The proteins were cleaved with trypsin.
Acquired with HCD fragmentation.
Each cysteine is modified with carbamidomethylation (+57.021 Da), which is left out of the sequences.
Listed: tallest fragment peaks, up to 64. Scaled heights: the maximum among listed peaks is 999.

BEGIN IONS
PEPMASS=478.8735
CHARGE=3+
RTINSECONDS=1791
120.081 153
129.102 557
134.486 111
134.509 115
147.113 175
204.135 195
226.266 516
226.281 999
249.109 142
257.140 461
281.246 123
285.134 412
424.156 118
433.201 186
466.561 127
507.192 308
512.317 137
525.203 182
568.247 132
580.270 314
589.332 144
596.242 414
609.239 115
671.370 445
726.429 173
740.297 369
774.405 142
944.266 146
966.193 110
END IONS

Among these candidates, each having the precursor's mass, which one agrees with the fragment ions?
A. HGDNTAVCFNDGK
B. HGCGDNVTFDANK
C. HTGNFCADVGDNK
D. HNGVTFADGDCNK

A
The b and y ion matches total 8 for A, 1 for B, 2 for C and 1 for D.

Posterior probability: 99%
What each peak is: 120.081 imm(F), 129.102 y1-H2O, 147.113 y1, 204.135 y2, 424.156 b4, 433.201 y4, 507.192 b5-H2O, 525.203 b5, 568.247 a6, 580.270 y5, 596.242 b6, 740.297 y6